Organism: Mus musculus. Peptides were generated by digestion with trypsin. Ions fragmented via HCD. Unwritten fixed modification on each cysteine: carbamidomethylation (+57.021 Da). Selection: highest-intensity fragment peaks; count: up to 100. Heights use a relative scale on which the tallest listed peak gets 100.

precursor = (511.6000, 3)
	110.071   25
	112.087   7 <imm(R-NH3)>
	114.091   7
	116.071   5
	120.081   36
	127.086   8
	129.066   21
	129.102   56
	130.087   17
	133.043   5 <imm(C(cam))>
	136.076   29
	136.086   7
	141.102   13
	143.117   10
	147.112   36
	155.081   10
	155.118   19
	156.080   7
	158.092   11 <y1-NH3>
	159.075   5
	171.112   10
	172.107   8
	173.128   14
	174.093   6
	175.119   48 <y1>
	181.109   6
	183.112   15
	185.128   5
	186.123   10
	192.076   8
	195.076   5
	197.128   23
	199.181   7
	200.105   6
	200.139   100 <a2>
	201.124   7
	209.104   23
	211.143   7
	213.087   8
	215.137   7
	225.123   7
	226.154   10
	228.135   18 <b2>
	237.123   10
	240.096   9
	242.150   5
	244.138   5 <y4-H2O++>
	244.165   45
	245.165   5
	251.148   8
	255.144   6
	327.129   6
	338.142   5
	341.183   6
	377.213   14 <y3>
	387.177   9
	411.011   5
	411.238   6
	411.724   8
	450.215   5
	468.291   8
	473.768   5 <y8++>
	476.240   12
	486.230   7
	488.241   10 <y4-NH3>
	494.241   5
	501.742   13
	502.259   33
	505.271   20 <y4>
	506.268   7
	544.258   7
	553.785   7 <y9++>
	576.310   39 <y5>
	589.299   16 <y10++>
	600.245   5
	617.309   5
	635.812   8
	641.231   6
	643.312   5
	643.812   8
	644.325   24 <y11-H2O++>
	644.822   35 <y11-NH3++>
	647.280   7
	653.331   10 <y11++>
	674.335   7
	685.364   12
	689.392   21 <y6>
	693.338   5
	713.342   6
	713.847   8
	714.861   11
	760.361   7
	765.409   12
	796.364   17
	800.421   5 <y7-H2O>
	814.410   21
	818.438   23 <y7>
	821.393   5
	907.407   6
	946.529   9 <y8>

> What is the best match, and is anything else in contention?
{"NIQACKELAQTTR": 0.99}